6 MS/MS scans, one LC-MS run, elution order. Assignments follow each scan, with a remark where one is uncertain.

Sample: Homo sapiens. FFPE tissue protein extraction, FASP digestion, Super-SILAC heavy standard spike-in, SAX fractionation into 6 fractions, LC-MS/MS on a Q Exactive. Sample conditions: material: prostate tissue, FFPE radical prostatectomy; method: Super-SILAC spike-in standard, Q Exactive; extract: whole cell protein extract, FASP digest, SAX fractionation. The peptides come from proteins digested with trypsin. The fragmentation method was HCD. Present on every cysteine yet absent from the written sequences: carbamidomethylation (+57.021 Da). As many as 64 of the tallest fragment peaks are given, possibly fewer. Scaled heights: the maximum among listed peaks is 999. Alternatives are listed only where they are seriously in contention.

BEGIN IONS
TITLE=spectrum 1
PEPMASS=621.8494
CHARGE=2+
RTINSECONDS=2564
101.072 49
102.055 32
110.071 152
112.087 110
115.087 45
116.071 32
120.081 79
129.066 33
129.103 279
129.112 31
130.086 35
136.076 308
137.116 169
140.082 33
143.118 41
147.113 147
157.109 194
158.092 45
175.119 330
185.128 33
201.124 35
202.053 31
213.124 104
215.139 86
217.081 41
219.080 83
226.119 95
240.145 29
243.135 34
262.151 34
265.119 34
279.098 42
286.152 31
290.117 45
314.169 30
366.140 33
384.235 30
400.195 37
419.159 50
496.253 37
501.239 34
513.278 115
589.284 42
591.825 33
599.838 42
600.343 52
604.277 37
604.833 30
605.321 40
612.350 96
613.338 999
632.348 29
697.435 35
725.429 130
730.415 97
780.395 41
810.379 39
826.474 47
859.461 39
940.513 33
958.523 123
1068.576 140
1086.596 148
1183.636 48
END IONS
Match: RQVEVLTNQR 0.90
Ions assigned: 175.119: y1 +R | 730.415: y6 | 859.461: y7 +E | 958.523: y8 +V | 1086.596: y9 +Q | 384.235: b3 +RQV | 513.278: b4 +E | 612.350: b5 +V | 725.429: b6 +L | 826.474: b7 +T | 940.513: b8 +N | 1068.576: b9 +Q | 157.109: y1-H2O | 158.092: y1-NH3 | 286.152: y2-NH3 | 400.195: y3-NH3 | 501.239: y4-NH3 | 496.253: b4-NH3 | 129.112: a1 | 697.435: a6 | 613.338: p-NH3(2+) | 215.139: internal LT | 101.072: imm(Q) | 102.055: imm(E) | 112.087: imm(R-NH3)

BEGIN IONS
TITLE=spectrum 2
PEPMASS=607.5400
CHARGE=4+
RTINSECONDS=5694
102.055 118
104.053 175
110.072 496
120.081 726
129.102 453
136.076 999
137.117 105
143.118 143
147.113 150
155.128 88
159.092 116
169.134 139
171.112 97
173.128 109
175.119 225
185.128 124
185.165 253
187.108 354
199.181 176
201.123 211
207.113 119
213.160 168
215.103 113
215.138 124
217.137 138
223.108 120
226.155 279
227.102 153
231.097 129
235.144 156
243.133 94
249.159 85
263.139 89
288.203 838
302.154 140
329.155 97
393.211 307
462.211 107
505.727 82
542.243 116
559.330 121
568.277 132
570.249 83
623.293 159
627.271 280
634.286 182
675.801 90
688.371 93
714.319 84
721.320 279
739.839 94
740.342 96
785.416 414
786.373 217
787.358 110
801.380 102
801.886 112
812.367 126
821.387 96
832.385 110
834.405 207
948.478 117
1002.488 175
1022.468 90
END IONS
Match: RGDFFYHSENPKYPEVGDLR via the M+1 peak 0.85 / RGDFFYHSEN(deam)PKYPEVGDLR 0.05
Ions assigned under the best match: 175.119: y1 +R | 288.203: y2 +L | 785.416: y7 | 393.211: y7(2+) | 948.478: y8 +Y | 329.155: b3 +RGD | 623.293: b5 +FF | 462.211: b7(2+) +YH | 505.727: b8(2+) +S | 570.249: b9(2+) +E | 627.271: b10(2+) +N | 675.801: b11(2+) +P | 739.839: b12(2+) +K | 812.367: b13-H2O(2+) | 226.155: internal PK | 227.102: internal PE | 102.055: imm(E) | 110.072: imm(H) | 120.081: imm(F) | 136.076: imm(Y) | 740.342: b12(2+) 13C

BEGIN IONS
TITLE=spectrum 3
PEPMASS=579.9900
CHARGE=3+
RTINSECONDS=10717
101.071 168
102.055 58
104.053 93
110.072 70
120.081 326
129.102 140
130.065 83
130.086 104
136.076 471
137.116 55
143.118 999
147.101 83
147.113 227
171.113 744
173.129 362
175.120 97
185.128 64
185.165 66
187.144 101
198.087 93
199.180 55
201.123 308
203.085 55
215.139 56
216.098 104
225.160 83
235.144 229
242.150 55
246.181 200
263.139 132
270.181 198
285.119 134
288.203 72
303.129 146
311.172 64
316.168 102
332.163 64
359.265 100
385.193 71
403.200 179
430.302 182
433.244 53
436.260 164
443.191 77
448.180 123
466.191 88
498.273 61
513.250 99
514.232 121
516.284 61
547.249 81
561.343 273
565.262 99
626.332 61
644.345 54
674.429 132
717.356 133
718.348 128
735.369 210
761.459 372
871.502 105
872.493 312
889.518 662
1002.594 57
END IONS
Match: AVVYSNTIQSIMAIVK via the M+1 peak 0.90
Ions assigned: 147.113: y1 +K | 246.181: y2 +V | 359.265: y3 +I | 430.302: y4 +A | 561.343: y5 +M | 674.429: y6 +I | 761.459: y7 +S | 889.518: y8 +Q | 1002.594: y9 +I | 171.113: b2 +AV | 270.181: b3 +V | 433.244: b4 +Y | 735.369: b7 +SNT | 129.102: y1-H2O | 130.086: y1-NH3 | 871.502: y8-H2O | 872.493: y8-NH3 | 436.260: y8-H2O(2+) | 717.356: b7-H2O | 143.118: a2 | 173.129: internal SI-CO | 185.128: internal AI | 187.144: internal TI-CO | 198.087: internal NT-H2O | 201.123: internal SI | 203.085: internal MA | 215.139: internal TI | 216.098: internal NT | 235.144: internal VY-CO | 242.150: internal IQ | 263.139: internal VY | 285.119: internal SNT-H2O | 303.129: internal SNT | 316.168: internal IMA | 332.163: internal SIM | 403.200: internal SIMA | 466.191: internal YSNT | 101.071: imm(Q) | 104.053: imm(M) | 136.076: imm(Y)

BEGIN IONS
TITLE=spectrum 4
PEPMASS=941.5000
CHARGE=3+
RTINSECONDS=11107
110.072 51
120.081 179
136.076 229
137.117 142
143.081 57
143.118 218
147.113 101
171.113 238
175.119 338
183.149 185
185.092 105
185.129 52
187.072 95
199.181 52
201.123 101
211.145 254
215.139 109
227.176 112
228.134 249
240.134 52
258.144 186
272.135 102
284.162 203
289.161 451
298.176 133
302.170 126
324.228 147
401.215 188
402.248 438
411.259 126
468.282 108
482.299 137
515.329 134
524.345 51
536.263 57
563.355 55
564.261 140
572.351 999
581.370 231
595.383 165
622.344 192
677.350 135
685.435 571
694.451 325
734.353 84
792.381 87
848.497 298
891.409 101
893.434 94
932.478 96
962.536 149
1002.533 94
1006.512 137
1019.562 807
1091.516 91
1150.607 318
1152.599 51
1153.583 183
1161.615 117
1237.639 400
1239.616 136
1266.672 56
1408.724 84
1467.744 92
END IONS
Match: AVSPLLLTTTNSSEGLSMGNYIGLINR via the M+1 peak 0.85
Ions assigned: 175.119: y1 +R | 289.161: y2 +N | 402.248: y3 +I | 515.329: y4 +L | 572.351: y5 +G | 685.435: y6 +I | 848.497: y7 +Y | 962.536: y8 +N | 1019.562: y9 +G | 1150.607: y10 +M | 1237.639: y11 +S | 171.113: b2 +AV | 258.144: b3 +S | 468.282: b5 +PL | 581.370: b6 +L | 694.451: b7 +L | 272.135: y2-NH3 | 1002.533: y9-NH3 | 240.134: b3-H2O | 563.355: b6-H2O | 143.118: a2 | 183.149: internal PL-CO | 185.092: internal SP | 187.072: internal EG | 199.181: internal LL-CO | 201.123: internal LS | 211.145: internal PL | 215.139: internal LT | 227.176: internal LL | 228.134: internal IN | 284.162: internal VSP | 298.176: internal SPL | 324.228: internal PLL | 411.259: internal SPLL | 136.076: imm(Y)

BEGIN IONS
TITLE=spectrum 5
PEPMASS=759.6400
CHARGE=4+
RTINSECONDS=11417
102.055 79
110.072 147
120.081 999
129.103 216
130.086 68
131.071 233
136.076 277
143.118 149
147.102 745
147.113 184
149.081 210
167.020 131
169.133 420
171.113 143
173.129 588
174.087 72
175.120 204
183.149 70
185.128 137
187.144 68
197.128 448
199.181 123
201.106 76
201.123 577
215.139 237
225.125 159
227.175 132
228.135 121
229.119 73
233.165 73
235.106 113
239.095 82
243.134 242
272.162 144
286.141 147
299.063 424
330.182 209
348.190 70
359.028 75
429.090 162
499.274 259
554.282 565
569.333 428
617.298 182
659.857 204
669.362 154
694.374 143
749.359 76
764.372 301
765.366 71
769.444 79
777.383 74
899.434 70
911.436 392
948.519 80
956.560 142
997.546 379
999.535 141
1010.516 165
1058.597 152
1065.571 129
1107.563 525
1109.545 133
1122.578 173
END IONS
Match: SLAEDFAEQPIKDAVITVPVFFNQAER via the M+1 peak 0.50 / SLAEDFAEQ(deam)PIKDAVITVPVFFNQAER 0.35
Ions assigned under the best match: 175.120: y1 +R | 617.298: y5 | 764.372: y6 +F | 911.436: y7 +F | 1010.516: y8 +V | 1107.563: y9 +P | 554.282: y9(2+) | 201.123: b2 +SL | 272.162: b3 +A | 749.359: b14-H2O(2+) | 173.129: a2 | 286.141: internal DAV | 102.055: imm(E) | 120.081: imm(F)

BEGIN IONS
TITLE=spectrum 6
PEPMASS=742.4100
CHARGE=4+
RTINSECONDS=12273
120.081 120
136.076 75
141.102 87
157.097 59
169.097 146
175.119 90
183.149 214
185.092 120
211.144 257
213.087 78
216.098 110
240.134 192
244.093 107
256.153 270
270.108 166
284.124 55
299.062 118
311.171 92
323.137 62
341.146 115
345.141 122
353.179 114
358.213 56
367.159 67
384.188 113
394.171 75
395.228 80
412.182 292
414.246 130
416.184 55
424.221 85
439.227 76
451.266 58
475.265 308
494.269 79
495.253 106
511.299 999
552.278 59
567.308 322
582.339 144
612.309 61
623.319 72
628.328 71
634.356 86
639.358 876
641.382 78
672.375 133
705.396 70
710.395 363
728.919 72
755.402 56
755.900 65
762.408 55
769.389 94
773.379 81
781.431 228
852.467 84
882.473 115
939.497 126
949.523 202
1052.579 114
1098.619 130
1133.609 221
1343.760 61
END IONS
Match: GPDAAPFLLGLLTNELPLPSPAAAGAPPAAR via the M+1 peak 0.90
Ions assigned: 175.119: y1 +R | 414.246: y4 +PAA | 511.299: y5 +P | 256.153: y5(2+) | 582.339: y6 +A | 639.358: y7 +G | 710.395: y8 +A | 781.431: y9 +A | 852.467: y10 +A | 949.523: y11 +P | 475.265: y11(2+) | 1133.609: y13 +PS | 567.308: y13(2+) | 672.375: y15(2+) +PL | 728.919: y16(2+) +L | 270.108: b3 +GPD | 341.146: b4 +A | 412.182: b5 +A | 769.389: b8 +PFL | 882.473: b9 +L | 939.497: b10 +G | 1052.579: b11 +L | 494.269: y5-NH3 | 323.137: b4-H2O | 394.171: b5-H2O | 384.188: a5 | 141.102: internal AP-CO | 157.097: internal PS-CO | 169.097: internal AP | 183.149: internal LP-CO | 185.092: internal PS | 211.144: internal LP | 213.087: internal PD | 216.098: internal TN | 240.134: internal AAP | 244.093: internal NE | 284.124: internal PDA | 311.171: internal PAAA | 345.141: internal TNE | 353.179: internal PSPA | 358.213: internal PFL | 395.228: internal PLPS | 424.221: internal PSPAA | 439.227: internal PAAAGA | 495.253: internal PSPAAA | 120.081: imm(F)